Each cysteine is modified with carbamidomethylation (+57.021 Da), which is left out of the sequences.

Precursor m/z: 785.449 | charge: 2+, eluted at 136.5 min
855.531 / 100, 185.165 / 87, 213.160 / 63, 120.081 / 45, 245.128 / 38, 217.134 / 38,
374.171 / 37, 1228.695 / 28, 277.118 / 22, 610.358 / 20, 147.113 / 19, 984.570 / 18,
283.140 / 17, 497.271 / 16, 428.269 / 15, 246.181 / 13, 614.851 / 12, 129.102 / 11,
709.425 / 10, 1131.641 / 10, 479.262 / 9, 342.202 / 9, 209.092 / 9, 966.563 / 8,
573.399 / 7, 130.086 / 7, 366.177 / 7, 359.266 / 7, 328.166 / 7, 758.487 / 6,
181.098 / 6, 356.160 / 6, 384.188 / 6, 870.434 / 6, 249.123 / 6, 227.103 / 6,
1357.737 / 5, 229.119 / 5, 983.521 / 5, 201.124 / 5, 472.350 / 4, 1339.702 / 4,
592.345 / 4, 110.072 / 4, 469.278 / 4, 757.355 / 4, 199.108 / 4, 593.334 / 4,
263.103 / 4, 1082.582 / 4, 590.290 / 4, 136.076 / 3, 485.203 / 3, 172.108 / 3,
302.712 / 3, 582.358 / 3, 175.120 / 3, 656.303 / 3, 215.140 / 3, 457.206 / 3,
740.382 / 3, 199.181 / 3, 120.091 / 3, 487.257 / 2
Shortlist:
  LVEPFEPGQTLIVK - 99%
PTMs: none
Formula: C74H120N16O21
Explained intensity: 85%
Cleavages seen: 10 of 13
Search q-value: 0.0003
Protein: 32 kDa GBP (lec-2, Q20684)
Protein positions: 982-995
Organism: Caenorhabditis elegans
Order taken from the database: L1-V2, P7-Q9
Matched peaks:
855.531 → y8
185.165 → a2
213.160 → b2
120.081 → immonium F
245.128 → int PF
217.134 → int PF-CO
374.171 → int EPF
1228.695 → y11
277.118 → int FE
610.358 → int PGQTLI
147.113 → y1
984.570 → y9
283.140 → int PGQ
497.271 → int PGQTL
428.269 → y8++
246.181 → y2
614.851 → y11++
129.102 → y1-H2O
1131.641 → y10
342.202 → b3
209.092 → int EP-H2O
966.563 → y9-H2O
573.399 → y5
130.086 → y1-NH3
359.266 → y3
356.160 → int EPF-H2O
384.188 → int PGQT
249.123 → int FE-CO
227.103 → int EP
1357.737 → y12
229.119 → int VE
201.124 → int VE-CO
472.350 → y4
199.108 → int EP-CO
656.303 → int PFEPGQ
215.140 → int TL

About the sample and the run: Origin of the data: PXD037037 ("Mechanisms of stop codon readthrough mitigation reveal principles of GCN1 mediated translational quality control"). The study's record names Caenorhabditis elegans and Homo sapiens. Proteins were digested with trypsin. Spectra were acquired by HCD fragmentation; the instrument was Q Exactive HF.